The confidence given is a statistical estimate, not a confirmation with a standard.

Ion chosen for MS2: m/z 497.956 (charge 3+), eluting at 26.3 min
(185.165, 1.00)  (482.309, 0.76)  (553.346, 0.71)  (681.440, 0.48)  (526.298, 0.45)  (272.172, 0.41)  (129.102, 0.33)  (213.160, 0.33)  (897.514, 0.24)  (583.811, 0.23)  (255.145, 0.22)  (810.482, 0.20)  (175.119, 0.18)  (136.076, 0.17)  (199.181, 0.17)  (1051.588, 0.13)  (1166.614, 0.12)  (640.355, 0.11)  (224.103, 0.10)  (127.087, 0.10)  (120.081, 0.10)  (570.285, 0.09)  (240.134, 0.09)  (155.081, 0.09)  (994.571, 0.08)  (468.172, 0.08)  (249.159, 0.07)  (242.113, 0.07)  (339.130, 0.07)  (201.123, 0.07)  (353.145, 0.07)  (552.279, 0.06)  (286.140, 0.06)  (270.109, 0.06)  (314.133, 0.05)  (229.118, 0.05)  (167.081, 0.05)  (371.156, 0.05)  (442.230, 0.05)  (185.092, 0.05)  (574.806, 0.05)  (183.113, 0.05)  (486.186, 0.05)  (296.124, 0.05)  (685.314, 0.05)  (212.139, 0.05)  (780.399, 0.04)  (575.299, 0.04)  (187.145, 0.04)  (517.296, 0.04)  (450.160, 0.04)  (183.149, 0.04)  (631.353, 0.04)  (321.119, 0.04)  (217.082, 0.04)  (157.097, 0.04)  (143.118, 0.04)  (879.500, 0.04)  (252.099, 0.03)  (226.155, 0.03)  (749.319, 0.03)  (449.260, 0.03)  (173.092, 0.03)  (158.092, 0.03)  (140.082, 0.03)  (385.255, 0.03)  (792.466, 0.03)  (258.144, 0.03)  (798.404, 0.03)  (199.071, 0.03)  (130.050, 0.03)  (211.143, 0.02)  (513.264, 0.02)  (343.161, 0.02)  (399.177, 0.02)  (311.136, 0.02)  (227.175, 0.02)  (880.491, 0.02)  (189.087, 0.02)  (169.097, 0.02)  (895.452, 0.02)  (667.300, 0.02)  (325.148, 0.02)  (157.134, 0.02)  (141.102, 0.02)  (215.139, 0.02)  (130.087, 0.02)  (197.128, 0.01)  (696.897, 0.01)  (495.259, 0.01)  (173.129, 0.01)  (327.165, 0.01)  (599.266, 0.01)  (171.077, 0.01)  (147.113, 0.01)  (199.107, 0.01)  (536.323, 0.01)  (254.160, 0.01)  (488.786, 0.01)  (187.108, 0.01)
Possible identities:
1) VLIDGPSEKAPIPR [99%]
Elemental formula: C67H114N18O20; Order not fixed by the main ion series: none
Peak labels: 127.087 [int. GP-CO], 141.102 [int. AP-CO], 155.081 [int. GP], 157.097 [int. PS-CO], 158.092 [y1-NH3], 167.081 [int. PS-H2O], 169.097 [int. AP], 175.119 [y1], 183.149 [int. PI-CO], 185.092 [int. PS], 185.165 [a2], 189.087 [int. SE-CO], 199.071 [int. SE-H2O], 199.181 [int. LI-CO], 201.123 [int. ID-CO], 211.143 [int. PI], 213.160 [b2], 217.082 [int. SE], 224.103 [int. GPS-H2O], 227.175 [int. LI], 229.118 [int. ID], 240.134 [int. EK-H2O], 242.113 [int. GPS], 254.160 [y2-H2O], 255.145 [y2-NH3], 258.144 [int. EK], 270.109 [int. DGP], 272.172 [y2], 286.140 [int. IDG], 296.124 [int. PSE-H2O], 314.133 [int. PSE], 371.156 [int. GPSE], 385.255 [y3], 442.230 [int. PSEK], 449.260 [y8++], 482.309 [y4], 488.786 [y9-H2O++], 513.264 [int. PSEKA], 517.296 [y10-H2O++], 526.298 [y10++], 536.323 [y5-NH3], 553.346 [y5], 574.806 [y11-H2O++], 575.299 [y11-NH3++], 583.811 [y11++], 631.353 [y12-H2O++], 640.355 [y12++], 681.440 [y6], 696.897 [y13++], 792.466 [y7-H2O], 810.482 [y7], 879.500 [y8-H2O], 880.491 [y8-NH3], 897.514 [y8], 994.571 [y9], 1051.588 [y10], 1166.614 [y11]

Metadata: Experimental condition: organism: Alternaria alternata; material: resting conidia. enzyme=trypsin. Which instrument? Q Exactive.